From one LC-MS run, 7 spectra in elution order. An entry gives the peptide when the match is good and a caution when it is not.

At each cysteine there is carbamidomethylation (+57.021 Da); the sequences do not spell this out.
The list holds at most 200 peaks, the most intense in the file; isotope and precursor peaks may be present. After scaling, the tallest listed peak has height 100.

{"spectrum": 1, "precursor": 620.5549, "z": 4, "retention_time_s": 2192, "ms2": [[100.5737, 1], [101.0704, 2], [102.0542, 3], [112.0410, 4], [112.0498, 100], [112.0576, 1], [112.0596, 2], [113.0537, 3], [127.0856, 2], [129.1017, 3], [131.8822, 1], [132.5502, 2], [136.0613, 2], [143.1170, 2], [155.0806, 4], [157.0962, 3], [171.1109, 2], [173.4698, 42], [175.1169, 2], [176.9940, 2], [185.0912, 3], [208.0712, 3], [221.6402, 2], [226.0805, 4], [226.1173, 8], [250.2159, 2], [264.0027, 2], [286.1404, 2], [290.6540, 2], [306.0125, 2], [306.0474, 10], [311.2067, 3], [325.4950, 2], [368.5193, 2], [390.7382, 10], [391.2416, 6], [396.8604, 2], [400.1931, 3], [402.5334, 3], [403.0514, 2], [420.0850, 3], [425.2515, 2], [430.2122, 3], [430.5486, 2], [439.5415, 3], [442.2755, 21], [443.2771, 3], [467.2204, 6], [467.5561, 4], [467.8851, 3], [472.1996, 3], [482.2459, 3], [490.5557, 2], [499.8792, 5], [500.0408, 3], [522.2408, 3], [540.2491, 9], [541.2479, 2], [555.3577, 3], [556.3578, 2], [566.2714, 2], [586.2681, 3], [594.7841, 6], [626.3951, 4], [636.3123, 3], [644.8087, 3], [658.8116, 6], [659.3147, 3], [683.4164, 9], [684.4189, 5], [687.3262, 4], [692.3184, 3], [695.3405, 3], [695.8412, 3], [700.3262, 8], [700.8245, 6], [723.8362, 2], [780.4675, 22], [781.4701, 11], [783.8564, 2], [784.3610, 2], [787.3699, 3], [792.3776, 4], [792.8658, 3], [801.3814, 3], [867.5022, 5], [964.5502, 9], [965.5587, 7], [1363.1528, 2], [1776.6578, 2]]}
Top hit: QRDAS[Phospho]PGRGSHGQTPSPGALPLGR, 90%; QRDASPGRGS[Phospho]HGQTPSPGALPLGR, 5%
Mods: phosphorylation on S5
Observed mass: 2478.190 Da
Fragment matches (first sequence):
| m/z | ion |
|---|---|
| 101.07 | a1 |
| 175.12 | y1 |
| 221.64 | y4²⁺ |
| 226.12 | PGA internal |
| 286.14 | TPS internal |
| 390.74 | y8²⁺ |
| 391.24 | y8²⁺ isotope |
| 400.19 | b3 |
| 425.25 | y4-NH3 |
| 442.28 | y4 |
| 443.28 | y4 isotope |
| 472.20 | b13³⁺ |
| 540.25 | b5-H3PO4 |
| 541.25 | b5-H3PO4 isotope |
| 555.36 | y5 |
| 556.36 | y5 isotope |
| 566.27 | b11-H3PO4²⁺ |
| 594.78 | b12-H3PO4²⁺ |
| 626.40 | y6 |
| 658.81 | b13-H3PO4²⁺ |
| 659.31 | b13-H3PO4²⁺ isotope |
| 683.42 | y7 |
| 684.42 | y7 isotope |
| 780.47 | y8 |
| 781.47 | y8 isotope |
| 801.38 | b16-H3PO4²⁺ |
| 867.50 | y9 |
| 964.55 | y10 |
| 965.56 | y10 isotope |

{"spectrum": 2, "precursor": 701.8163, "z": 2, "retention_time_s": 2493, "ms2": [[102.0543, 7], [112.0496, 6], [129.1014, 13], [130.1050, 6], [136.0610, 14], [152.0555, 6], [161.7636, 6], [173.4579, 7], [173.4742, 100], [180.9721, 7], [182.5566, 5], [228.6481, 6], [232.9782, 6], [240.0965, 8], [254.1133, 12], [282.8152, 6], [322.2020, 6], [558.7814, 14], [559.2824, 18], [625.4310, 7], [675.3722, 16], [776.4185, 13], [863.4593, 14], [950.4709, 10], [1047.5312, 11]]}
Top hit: TSS[Phospho]PSSTGSVSLGR, 80%; TS[Phospho]SPSSTGSVSLGR, 5%
Observed mass: 1401.618 Da
Fragment matches (first sequence):
| m/z | ion |
|---|---|
| 558.78 | y12-H3PO4²⁺ |
| 559.28 | y12-H3PO4²⁺ isotope |
| 675.37 | y7 |
| 776.42 | y8 |
| 863.46 | y9 |
| 1047.53 | y11 |

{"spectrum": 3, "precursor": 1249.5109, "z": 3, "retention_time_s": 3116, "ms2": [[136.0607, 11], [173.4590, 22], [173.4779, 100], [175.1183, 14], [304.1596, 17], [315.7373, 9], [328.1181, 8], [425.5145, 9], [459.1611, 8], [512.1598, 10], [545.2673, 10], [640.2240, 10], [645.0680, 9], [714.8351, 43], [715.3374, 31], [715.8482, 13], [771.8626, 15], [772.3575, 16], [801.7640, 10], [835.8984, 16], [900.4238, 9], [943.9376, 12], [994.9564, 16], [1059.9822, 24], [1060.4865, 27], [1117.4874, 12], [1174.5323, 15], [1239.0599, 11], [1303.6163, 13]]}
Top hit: ESES[Phospho]DQEQEEEIDMTSEKNPQDEQERIEER, 45%; ES[Phospho]ESDQEQEEEIDMTSEKNPQDEQERIEER, 40%
Observed mass: 3745.511 Da
Fragment matches (first sequence):
| m/z | ion |
|---|---|
| 175.12 | y1 |
| 304.16 | y2 |
| 714.84 | y11²⁺ |
| 715.34 | y11²⁺ isotope |
| 771.86 | y12²⁺ |
| 772.36 | y12²⁺ isotope |
| 835.90 | y13²⁺ |
| 900.42 | y14²⁺ |
| 943.94 | y15²⁺ |
| 1059.98 | y17²⁺ |
| 1060.49 | y17²⁺ isotope |
| 1117.49 | y18²⁺ |

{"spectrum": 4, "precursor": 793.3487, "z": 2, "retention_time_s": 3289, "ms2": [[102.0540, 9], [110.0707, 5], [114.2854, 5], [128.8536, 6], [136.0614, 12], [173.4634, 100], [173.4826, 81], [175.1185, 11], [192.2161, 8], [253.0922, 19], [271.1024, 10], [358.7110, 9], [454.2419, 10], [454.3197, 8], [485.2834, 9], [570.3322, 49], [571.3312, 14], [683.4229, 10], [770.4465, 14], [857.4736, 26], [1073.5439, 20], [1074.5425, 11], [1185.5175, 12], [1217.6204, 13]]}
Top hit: NS[Phospho]SGSSESSLPNLAR, 55%; NSS[Phospho]GSSESSLPNLAR, 40%; NSSGS[Phospho]SESSLPNLAR, 5%
Observed mass: 1584.683 Da
Fragment matches (first sequence):
| m/z | ion |
|---|---|
| 102.05 | immonium E |
| 175.12 | y1 |
| 271.10 | b3-H3PO4 |
| 570.33 | y5 |
| 571.33 | y5 isotope |
| 683.42 | y6 |
| 770.45 | y7 |
| 857.47 | y8 |
| 1073.54 | y10 |
| 1074.54 | y10 isotope |
| 1217.62 | y12 |

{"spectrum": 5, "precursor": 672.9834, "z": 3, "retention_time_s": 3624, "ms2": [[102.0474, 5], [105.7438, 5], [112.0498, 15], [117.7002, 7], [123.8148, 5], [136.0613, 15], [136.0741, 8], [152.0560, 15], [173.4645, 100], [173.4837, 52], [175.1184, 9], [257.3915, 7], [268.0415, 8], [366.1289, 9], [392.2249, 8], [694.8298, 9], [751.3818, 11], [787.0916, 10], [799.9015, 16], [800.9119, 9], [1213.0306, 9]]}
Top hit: GPS[Phospho]PPLNGNILSCSPDRR, 60%
Observed mass: 2015.928 Da
Fragment matches:
| m/z | ion |
|---|---|
| 175.12 | y1 |
| 694.83 | y12²⁺ |
| 751.38 | y13²⁺ |
| 799.90 | y14²⁺ |

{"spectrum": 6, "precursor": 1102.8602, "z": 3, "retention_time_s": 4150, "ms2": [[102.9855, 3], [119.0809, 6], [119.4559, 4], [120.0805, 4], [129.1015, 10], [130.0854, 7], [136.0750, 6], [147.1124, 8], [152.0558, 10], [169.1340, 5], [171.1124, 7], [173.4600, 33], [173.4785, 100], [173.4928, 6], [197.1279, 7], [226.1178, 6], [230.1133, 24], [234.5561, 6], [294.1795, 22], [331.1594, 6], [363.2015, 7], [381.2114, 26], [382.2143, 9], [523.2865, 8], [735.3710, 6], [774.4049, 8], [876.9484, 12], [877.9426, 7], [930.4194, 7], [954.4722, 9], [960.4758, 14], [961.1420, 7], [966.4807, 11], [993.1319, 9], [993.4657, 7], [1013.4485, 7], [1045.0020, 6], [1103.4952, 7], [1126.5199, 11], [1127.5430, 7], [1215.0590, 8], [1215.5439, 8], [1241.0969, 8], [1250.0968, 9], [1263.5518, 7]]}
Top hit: TQTPPVSPAPQPTEERLPSS[Phospho]PVYEDAASFK, 50%; TQTPPVS[Phospho]PAPQPTEERLPSSPVYEDAASFK, 25%; TQTPPVSPAPQPTEERLPS[Phospho]SPVYEDAASFK, 10%
Observed mass: 3305.559 Da
Fragment matches (first sequence):
| m/z | ion |
|---|---|
| 120.08 | immonium F |
| 129.10 | y1-H2O |
| 130.09 | y1-NH3 |
| 136.08 | immonium Y |
| 147.11 | y1 |
| 230.11 | b2 |
| 294.18 | y2 |
| 331.16 | b3 |
| 363.20 | y3-H2O |
| 381.21 | y3 |
| 382.21 | y3 isotope |
| 523.29 | y5 |
| 930.42 | y8 |

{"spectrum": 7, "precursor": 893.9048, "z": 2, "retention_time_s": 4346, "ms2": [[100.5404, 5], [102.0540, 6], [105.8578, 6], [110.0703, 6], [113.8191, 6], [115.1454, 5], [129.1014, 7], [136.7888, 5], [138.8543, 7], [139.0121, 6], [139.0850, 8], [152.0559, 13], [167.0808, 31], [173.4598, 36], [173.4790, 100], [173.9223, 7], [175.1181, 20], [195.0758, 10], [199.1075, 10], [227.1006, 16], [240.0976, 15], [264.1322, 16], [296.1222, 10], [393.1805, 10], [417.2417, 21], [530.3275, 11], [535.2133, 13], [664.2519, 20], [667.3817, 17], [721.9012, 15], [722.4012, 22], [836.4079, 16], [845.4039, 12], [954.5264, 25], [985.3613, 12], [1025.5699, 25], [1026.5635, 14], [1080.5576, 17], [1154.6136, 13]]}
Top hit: [Gln->pyro-Glu]-QQES[Phospho]PEASSLHILER, 98%
Mods: cyclisation to pyroglutamate on the N-terminus and phosphorylation on S4
Observed mass: 1785.795 Da
Fragment matches:
| m/z | ion |
|---|---|
| 102.05 | immonium E |
| 110.07 | immonium H |
| 175.12 | y1 |
| 240.10 | b2 |
| 417.24 | y3 |
| 530.33 | y4 |
| 535.21 | b5-H3PO4 |
| 664.25 | b6-H3PO4 |
| 667.38 | y5 |
| 954.53 | y8 |
| 1025.57 | y9 |
| 1154.61 | y10 |

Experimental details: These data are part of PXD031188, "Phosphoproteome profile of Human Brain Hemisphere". Source organism: Homo sapiens. Phosphoproteome map of neuroanatomical regions of the human brain, comparing left and right hemispheres and regions. Tissue from each region and hemisphere was phospho-enriched and analysed by label-free LC-MS/MS. Recorded for this sample: material: brain, frontal cortex; hemisphere: left; extract: TiO2 phosphopeptide enrichment. The protease here was trypsin. MS instrument: Orbitrap Fusion | fragmentation: HCD.